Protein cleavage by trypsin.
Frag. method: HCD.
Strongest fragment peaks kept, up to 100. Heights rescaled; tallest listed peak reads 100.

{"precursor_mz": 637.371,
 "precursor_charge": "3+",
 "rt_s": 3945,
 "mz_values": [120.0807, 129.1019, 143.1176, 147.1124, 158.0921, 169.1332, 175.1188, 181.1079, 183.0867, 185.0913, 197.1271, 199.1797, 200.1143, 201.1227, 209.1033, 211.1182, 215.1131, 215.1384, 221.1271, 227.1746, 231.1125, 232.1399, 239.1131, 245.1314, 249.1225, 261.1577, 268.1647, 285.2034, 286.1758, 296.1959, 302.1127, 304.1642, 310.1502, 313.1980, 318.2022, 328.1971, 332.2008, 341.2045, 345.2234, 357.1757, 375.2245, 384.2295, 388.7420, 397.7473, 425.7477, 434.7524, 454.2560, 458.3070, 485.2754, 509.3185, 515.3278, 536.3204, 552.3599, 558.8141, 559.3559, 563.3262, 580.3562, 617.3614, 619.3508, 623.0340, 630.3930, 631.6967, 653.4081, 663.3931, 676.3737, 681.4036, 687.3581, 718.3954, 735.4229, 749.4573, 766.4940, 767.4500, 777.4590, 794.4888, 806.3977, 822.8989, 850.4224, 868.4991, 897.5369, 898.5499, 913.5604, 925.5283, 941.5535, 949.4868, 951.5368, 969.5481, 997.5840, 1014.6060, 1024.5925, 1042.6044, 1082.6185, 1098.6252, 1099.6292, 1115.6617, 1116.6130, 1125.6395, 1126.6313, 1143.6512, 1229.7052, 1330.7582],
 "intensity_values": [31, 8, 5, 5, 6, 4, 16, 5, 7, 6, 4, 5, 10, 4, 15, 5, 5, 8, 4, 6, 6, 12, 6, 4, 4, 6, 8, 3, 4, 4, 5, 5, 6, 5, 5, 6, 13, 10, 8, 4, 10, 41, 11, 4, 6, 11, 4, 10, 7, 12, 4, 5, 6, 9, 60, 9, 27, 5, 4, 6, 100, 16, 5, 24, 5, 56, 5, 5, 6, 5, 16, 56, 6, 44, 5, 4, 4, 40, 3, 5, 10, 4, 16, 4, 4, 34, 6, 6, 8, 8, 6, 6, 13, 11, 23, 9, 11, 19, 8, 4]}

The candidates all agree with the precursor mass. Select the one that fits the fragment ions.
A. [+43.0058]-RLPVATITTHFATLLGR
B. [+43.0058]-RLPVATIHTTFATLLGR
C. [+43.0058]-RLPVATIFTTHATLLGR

Answer: C
Match counts for b and y ions: 21 for A, 21 for B and 28 for C.

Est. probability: 0.99
Identified fragments:
* 120.0807 = imm(F)
* 158.0921 = y1-NH3
* 169.1332 = int PV-CO
* 175.1188 = y1
* 181.1079 = int HA-CO
* 197.1271 = int PV
* 199.1797 = int LL-CO
* 200.1143 = b1
* 209.1033 = int HA
* 211.1182 = int TH-CO
* 215.1131 = y2-NH3
* 215.1384 = int TI
* 221.1271 = int FT-CO
* 227.1746 = int LL
* 231.1125 = int FT-H2O
* 232.1399 = y2
* 239.1131 = int TH
* 249.1225 = int FT
* 261.1577 = int IF
* 268.1647 = int PVA
* 285.2034 = a2
* 286.1758 = int ATI
* 310.1502 = int THA
* 313.1980 = b2
* 328.1971 = y3-NH3
* 332.2008 = b6-H2O^2+
* 341.2045 = b6^2+
* 345.2234 = y3
* 375.2245 = y7-H2O^2+
* 384.2295 = y7^2+
* 388.7420 = b7-H2O^2+
* 397.7473 = b7^2+
* 425.7477 = y8-H2O^2+
* 434.7524 = y8^2+
* 458.3070 = y4
* 485.2754 = y9^2+
* 509.3185 = b4
* 552.3599 = a5
* 558.8141 = y10^2+
* 559.3559 = y5
* 563.3262 = b5-NH3
* 580.3562 = b5
* 630.3930 = y6
* 631.6967 = parent-NH3^3+
* 653.4081 = a6
* 663.3931 = b6-H2O
* 676.3737 = b12^2+
* 681.4036 = b6
* 766.4940 = a7
* 767.4500 = y7
* 777.4590 = b7-NH3
* 794.4888 = b7
* 868.4991 = y8
* 913.5604 = a8
* 941.5535 = b8
* 951.5368 = y9-H2O
* 969.5481 = y9
* 1014.6060 = a9
* 1024.5925 = b9-H2O
* 1042.6044 = b9
* 1115.6617 = a10
* 1116.6130 = y10
* 1125.6395 = b10-H2O
* 1126.6313 = b10-NH3
* 1143.6512 = b10
* 1229.7052 = y11
* 1330.7582 = y12